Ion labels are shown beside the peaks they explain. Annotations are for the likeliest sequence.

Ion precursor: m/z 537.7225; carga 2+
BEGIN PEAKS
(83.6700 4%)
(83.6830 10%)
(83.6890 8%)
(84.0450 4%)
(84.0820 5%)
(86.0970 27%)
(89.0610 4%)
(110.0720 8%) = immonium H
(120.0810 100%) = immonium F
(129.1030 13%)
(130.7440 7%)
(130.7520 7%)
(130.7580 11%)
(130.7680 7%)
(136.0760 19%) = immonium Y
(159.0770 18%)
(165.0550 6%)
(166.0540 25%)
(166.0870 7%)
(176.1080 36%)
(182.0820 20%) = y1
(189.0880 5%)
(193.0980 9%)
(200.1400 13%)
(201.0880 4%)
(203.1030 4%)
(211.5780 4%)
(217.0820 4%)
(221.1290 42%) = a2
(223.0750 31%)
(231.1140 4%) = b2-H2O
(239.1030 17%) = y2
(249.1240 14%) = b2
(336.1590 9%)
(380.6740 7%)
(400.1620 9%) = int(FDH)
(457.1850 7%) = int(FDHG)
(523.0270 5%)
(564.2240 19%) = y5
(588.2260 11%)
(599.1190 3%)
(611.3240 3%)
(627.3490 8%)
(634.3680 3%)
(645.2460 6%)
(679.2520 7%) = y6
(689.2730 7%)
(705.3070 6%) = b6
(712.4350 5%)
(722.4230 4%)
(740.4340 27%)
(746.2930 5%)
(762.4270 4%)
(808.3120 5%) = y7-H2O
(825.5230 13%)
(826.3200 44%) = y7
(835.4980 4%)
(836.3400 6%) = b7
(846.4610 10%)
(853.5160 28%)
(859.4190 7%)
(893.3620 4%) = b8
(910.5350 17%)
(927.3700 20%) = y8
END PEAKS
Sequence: FTFDHGMGY (almost certain)
Monoisotopic mass: 1073.4277 Da
Matched intensity: 43%
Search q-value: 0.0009

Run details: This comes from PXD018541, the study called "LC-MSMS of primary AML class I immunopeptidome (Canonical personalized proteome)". Origin (species): Homo sapiens. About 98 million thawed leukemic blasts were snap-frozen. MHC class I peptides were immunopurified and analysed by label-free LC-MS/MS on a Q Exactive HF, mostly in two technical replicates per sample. Conditions of this sample: material: xenograft tumor from NSG mouse; clinical group: acute myeloid leukemia; extract: MHC class I peptides. The peptides were measured without protease digestion. The instrument in this experiment was Q Exactive HF.